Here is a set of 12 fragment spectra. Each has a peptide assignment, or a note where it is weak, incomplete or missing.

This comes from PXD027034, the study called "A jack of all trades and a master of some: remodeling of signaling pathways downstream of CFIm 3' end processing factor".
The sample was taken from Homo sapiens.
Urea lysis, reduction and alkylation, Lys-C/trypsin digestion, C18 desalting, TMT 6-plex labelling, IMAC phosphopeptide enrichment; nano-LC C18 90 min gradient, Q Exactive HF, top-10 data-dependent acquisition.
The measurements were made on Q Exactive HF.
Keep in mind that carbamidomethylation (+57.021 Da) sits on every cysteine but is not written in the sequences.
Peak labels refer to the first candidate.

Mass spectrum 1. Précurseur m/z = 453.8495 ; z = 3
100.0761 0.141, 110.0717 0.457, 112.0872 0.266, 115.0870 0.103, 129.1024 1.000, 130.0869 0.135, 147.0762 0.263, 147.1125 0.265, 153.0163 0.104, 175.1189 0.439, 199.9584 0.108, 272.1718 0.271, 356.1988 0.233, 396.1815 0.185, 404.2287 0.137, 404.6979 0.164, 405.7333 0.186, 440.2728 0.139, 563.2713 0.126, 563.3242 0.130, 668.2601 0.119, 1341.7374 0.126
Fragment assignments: -
Sequences that fit: not identified
Neutral mass: 1358.527 Da

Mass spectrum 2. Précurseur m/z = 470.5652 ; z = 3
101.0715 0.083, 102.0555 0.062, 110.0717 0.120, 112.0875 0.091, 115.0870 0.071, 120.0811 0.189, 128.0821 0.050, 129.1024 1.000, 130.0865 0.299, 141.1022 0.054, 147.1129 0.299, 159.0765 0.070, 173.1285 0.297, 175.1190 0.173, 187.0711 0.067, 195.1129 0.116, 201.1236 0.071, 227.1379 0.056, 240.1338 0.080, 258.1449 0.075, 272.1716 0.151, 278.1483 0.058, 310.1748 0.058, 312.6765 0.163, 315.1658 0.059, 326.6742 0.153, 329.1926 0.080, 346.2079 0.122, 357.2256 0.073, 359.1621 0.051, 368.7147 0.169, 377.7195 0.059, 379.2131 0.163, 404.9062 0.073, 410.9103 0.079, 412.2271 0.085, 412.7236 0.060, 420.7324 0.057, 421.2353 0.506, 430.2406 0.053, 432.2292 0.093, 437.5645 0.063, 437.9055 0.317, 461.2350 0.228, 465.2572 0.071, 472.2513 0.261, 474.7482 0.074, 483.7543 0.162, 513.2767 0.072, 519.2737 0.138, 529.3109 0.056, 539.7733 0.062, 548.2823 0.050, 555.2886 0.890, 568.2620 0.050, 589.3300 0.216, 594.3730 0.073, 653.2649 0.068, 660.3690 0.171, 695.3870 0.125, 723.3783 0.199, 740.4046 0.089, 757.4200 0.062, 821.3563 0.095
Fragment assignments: -
Sequences that fit: not identified
Neutral mass: 1408.674 Da

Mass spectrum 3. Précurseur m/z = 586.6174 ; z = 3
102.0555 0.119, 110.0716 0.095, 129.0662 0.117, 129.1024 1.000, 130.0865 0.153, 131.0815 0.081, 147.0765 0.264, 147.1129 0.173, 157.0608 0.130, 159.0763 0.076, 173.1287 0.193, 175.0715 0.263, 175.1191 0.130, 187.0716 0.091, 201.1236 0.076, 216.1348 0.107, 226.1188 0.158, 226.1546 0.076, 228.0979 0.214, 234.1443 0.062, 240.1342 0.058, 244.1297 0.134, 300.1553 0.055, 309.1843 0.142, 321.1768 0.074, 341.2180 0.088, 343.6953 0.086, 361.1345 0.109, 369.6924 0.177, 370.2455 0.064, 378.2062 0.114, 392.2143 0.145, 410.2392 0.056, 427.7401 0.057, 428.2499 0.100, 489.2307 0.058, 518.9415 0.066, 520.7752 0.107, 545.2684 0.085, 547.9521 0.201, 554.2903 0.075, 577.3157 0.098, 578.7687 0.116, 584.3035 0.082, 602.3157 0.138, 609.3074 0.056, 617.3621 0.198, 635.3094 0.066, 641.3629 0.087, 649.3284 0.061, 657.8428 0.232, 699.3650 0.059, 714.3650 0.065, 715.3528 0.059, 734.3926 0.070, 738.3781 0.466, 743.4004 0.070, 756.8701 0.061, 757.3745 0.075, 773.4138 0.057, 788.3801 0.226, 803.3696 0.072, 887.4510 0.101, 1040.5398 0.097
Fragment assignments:
102.0555	imm(E)
129.1024	y1-18
130.0865	y1-17
147.0765	a2
147.1129	y1
157.0608	b2-18
175.0715	b2
216.1348	y2-18
228.0979	b3-18
234.1443	y2
300.1553	IGE internal
309.1843	y6^2
321.1768	y3
343.6953	y7-98^2
361.1345	b4
392.2143	y4
428.2499	ADKI internal
489.2307	b5
578.7687	y11^2
584.3035	b6-18
602.3157	b6
617.3621	y6
635.3094	y12^2
743.4004	y15-98^2
756.8701	y14^2
757.3745	b16-98^2
773.4138	y8-98
788.3801	b8
887.4510	b9
Sequences that fit:
1. SSADKIGEVSS(ph)PKASSK (probable)
2. SSADKIGEVS(ph)SPKASSK (outside chance)
These differ only in where the modification sits.
Share of listed intensity explained: 54% | Bonds covered: 12 of 16 | Neutral mass: 1756.830 Da | Residues the ladder does not order: G7-E8, S10-S11, P12-K13

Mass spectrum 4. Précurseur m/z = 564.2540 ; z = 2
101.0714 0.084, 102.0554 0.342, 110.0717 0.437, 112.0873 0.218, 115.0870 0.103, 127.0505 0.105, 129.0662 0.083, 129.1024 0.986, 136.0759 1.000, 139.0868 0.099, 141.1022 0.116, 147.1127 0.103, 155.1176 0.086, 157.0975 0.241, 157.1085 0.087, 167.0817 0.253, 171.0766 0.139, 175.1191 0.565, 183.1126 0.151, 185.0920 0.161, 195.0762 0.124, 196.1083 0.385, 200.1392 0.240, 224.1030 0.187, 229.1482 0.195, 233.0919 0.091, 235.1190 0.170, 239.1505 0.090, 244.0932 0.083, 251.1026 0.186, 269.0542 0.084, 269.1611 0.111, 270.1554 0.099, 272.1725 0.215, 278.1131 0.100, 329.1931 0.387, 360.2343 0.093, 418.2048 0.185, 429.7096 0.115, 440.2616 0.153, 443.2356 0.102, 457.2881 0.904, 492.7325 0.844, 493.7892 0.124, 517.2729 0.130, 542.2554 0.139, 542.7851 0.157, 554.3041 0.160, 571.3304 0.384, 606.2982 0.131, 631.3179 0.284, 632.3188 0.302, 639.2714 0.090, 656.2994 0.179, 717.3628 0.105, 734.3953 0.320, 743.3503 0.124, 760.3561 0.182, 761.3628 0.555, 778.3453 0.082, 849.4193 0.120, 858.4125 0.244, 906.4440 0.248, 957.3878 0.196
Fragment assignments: -
Sequences that fit: unidentified
Neutral mass: 1126.493 Da

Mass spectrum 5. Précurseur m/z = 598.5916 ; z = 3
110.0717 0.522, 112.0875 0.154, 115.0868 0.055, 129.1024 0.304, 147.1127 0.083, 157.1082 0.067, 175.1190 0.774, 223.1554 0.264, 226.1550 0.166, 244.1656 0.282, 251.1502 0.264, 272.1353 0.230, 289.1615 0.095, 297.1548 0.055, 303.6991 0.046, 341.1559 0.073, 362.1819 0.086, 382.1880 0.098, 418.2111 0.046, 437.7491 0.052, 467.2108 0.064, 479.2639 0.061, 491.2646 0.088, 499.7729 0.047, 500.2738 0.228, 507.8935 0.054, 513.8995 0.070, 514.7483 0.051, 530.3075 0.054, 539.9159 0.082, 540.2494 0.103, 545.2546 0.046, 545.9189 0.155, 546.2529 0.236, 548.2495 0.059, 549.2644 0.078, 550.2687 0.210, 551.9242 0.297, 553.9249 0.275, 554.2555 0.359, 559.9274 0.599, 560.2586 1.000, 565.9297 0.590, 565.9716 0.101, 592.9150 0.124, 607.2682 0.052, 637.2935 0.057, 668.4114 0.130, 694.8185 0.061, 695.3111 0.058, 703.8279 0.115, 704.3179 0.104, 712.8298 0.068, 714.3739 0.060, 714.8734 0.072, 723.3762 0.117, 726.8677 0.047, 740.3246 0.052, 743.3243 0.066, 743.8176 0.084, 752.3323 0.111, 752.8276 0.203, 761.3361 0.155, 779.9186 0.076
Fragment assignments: -
Sequences that fit: not identified
Neutral mass: 1792.753 Da

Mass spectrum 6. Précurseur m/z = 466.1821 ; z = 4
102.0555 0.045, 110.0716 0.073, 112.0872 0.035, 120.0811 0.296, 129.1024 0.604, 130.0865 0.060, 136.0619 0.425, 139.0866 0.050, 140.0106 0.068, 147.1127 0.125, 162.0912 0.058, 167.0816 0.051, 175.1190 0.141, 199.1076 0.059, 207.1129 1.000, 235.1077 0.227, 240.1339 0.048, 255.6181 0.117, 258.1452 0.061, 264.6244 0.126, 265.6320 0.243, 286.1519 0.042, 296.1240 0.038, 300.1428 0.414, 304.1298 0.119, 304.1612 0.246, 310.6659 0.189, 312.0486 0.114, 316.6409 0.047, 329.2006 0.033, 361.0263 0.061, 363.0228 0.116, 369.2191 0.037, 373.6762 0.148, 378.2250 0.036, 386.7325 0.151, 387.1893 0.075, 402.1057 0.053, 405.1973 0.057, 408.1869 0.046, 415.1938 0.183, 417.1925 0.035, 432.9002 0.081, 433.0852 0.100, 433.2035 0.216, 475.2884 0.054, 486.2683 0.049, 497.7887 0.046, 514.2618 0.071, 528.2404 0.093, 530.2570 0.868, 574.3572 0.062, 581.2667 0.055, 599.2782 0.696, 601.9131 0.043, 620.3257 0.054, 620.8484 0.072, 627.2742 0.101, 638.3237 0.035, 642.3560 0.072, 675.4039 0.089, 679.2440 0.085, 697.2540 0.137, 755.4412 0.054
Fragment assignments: -
Sequences that fit: none found
Neutral mass: 1860.699 Da

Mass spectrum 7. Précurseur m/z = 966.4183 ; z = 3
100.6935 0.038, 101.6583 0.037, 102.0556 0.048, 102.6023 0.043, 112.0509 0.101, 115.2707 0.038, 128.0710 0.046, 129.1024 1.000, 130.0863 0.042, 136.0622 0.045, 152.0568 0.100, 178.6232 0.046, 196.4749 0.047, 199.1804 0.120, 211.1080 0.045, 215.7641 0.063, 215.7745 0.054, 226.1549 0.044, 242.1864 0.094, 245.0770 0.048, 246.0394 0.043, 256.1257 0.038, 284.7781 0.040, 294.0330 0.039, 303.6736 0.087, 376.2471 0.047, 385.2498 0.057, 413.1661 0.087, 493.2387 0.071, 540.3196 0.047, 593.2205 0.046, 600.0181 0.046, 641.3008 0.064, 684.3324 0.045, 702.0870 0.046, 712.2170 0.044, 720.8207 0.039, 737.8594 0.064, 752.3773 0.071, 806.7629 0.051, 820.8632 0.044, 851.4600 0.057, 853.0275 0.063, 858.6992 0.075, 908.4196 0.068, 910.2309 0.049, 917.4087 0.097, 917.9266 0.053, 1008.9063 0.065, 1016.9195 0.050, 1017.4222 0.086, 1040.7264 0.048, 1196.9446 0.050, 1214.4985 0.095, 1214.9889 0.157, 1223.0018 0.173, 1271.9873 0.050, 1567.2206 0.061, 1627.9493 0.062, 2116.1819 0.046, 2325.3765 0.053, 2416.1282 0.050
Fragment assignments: -
Sequences that fit: no peptide assigned
Neutral mass: 2896.233 Da

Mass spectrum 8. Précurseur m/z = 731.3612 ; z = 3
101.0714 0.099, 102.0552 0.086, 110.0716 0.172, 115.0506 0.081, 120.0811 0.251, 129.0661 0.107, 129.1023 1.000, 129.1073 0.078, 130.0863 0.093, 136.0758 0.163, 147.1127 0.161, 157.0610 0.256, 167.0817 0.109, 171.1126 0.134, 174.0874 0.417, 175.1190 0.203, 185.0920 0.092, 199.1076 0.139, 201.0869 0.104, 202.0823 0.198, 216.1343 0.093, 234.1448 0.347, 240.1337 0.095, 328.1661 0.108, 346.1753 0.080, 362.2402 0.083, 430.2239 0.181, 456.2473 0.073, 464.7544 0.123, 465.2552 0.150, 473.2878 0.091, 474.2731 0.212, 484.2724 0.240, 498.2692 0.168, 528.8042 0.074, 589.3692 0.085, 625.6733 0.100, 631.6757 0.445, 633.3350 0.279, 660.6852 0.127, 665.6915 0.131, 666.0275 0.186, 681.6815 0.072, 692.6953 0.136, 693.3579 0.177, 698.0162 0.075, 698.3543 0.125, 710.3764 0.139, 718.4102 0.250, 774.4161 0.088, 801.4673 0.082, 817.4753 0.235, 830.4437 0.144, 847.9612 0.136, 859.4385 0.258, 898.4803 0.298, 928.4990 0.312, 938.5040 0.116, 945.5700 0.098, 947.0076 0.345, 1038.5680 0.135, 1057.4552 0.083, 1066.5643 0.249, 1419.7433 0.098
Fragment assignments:
102.0552	imm(E)
120.0811	imm(F)
129.1023	y1-18
130.0863	y1-17
147.1127	y1
174.0874	a2
202.0823	b2
216.1343	y2-18
234.1448	y2
328.1661	PTF-18 internal
346.1753	PTF internal
362.2402	y3
456.2473	VENL internal
473.2878	y8^2
474.2731	PTFK internal
528.8042	y9-18^2
589.3692	y5
710.3764	y12-98^2
718.4102	y6
817.4753	y7
847.9612	y14-98^2
898.4803	y15-98^2
945.5700	y8
947.0076	y16-98^2
1419.7433	y12-98
Sequences that fit:
1. NSPTFKS(ph)FEEKVENLKSK (secure)
Share of listed intensity explained: 46% | Bonds covered: 8 of 17 | Neutral mass: 2191.062 Da | Residues the ladder does not order: N1-S2, P3-E10, N14-L15

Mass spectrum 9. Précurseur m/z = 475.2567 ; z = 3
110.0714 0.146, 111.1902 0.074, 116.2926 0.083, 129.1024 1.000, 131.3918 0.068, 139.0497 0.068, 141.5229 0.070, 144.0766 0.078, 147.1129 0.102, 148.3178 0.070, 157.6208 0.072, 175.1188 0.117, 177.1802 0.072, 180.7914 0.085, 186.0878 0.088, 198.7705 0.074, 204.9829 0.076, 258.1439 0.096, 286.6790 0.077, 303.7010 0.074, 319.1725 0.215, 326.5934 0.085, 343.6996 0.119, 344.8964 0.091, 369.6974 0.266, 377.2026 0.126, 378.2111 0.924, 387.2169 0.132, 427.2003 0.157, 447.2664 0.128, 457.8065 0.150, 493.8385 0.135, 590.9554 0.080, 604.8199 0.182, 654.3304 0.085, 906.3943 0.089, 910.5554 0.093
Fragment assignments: -
Sequences that fit: unknown
Neutral mass: 1422.748 Da

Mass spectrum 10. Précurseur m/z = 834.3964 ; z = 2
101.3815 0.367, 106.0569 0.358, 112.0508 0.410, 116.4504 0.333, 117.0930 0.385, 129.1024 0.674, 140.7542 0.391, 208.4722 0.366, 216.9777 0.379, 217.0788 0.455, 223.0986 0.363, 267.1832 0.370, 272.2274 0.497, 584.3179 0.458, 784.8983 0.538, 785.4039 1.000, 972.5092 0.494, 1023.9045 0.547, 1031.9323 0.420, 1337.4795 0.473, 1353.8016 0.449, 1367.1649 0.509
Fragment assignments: -
Sequences that fit: unassigned
Neutral mass: 1666.778 Da

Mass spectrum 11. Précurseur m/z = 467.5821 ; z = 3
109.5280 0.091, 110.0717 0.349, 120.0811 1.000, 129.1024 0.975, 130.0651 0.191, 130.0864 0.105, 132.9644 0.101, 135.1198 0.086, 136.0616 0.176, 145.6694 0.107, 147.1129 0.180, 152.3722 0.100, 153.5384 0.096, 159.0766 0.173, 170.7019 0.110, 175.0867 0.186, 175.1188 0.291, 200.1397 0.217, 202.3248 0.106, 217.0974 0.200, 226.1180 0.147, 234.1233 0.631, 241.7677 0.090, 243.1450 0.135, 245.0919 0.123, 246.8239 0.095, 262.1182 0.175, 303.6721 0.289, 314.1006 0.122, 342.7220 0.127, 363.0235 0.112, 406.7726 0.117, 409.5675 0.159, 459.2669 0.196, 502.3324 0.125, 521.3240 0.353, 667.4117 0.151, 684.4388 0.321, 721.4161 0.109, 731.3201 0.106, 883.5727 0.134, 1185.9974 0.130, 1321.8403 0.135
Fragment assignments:
120.0811	imm(F)
129.1024	y1-18
130.0864	y1-17
147.1129	y1
234.1233	a2
245.0919	b2-17
262.1182	b2
342.7220	y6-98^2
406.7726	y7-98^2
502.3324	y4
521.3240	y10-98^2
684.4388	y6-98
883.5727	y8-98
Sequences that fit:
1. NFSAAKS(ph)LLNKK (secure)
Share of listed intensity explained: 49% | Bonds covered: 3 of 11 | Neutral mass: 1399.724 Da | Residues the ladder does not order: N1-F2, S3-L8, L9-K11

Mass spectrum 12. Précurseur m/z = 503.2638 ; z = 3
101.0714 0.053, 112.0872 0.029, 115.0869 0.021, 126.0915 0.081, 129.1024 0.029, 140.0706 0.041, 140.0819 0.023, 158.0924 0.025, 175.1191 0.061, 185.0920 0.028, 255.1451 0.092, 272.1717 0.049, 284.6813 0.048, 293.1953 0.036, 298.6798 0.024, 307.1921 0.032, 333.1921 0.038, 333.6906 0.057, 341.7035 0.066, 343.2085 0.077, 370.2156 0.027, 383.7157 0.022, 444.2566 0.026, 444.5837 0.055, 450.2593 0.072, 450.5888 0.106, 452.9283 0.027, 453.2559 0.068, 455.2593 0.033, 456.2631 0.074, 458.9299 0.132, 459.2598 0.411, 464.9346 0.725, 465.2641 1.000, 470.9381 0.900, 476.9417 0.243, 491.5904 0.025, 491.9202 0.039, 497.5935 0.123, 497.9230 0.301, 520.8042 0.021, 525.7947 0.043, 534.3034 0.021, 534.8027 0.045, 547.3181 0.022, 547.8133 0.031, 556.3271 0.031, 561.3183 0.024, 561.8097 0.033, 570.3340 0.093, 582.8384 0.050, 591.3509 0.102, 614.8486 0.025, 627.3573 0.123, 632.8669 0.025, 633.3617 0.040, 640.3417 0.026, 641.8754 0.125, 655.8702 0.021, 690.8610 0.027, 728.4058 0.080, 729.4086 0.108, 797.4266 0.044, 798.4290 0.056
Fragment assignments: -
Sequences that fit: none found
Neutral mass: 1506.770 Da